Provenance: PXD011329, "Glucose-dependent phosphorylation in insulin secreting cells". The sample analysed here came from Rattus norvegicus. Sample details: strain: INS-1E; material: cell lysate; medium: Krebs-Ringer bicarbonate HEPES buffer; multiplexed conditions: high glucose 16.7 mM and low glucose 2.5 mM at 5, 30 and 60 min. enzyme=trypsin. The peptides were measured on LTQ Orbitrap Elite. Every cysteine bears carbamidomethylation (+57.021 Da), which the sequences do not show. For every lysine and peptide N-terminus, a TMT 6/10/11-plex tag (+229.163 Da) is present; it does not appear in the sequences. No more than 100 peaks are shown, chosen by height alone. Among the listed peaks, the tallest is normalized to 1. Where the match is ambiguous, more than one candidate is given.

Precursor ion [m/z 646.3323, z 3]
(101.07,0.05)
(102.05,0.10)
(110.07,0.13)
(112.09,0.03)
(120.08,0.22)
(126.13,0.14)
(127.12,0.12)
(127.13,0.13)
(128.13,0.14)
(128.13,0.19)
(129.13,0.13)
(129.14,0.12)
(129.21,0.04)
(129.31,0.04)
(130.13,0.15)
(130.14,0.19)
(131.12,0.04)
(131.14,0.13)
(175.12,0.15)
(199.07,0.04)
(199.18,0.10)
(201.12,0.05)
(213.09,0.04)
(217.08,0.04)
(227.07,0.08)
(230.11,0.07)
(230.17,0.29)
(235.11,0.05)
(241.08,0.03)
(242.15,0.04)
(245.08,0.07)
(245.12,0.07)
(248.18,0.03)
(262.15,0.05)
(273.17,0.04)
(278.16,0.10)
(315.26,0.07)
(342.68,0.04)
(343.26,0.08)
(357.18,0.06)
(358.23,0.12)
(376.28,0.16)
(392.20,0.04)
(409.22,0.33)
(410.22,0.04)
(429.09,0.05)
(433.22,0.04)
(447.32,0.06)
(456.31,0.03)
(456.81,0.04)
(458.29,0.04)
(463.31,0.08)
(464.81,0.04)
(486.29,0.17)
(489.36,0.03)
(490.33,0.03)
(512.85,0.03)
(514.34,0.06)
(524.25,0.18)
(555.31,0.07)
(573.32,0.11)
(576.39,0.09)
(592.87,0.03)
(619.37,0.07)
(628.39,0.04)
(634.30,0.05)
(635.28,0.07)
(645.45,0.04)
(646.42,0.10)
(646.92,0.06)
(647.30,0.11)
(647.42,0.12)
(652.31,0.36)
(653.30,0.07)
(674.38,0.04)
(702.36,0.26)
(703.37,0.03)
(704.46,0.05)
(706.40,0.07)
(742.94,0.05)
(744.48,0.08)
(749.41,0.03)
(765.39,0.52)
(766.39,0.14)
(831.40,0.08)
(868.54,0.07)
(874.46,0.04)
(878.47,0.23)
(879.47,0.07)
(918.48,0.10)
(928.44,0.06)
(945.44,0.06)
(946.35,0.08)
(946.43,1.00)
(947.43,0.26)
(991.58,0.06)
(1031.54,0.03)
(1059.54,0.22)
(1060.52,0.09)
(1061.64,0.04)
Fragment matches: 175.12 [y1 +R]; 262.15 [y2 +S]; 409.22 [y3 +F]; 524.25 [y4 +D]; 652.31 [y5 +Q]; 765.39 [y6 +L]; 878.47 [y7 +L]; 358.23 [b1 +Q]; 486.29 [b2 +Q]; 573.32 [b3 +S]; 702.36 [b4 +E]; 831.40 [b5 +E]; 946.43 [b6 +D]; 245.12 [y2-NH3]; 392.20 [y3-NH3]; 635.28 [y5-NH3]; 555.31 [b3-H2O]; 458.29 [a2]; 199.07 [internal SE-H2O]; 217.08 [internal SE]; 227.07 [internal ED-H2O]; 235.11 [internal FS]; 242.15 [internal LQ]; 245.08 [internal ED]; 357.18 [internal LQD]; 101.07 [immonium Q]; 102.05 [immonium E]; 112.09 [immonium R-NH3]; 120.08 [immonium F]; 230.17 [cleaved tag]; 126.13 [reporter ion]; 127.12 [reporter ion]; 127.13 [reporter ion]; 128.13 [reporter ion]; 128.13 [reporter ion]; 129.13 [reporter ion]; 129.14 [reporter ion]; 130.13 [reporter ion]; 130.14 [reporter ion]; 131.14 [reporter ion]; 410.22 [y3 13C]; 653.30 [y5 13C]; 766.39 [y6 13C]; 879.47 [y7 13C]; 947.43 [b6 13C]
Matches:
1. QQSEEDLLLQDFSR: 0.99
Modifications: only the fixed ones | Molecular formula: C80[13C]4H134N21[15N]O30 | Calculated monoisotopic mass: 1935.9741 Da | Precursor mass error: +0.5 ppm | Species: Rattus norvegicus | Neutral mass: 1935.975 Da | Order not fixed by the main ion series: none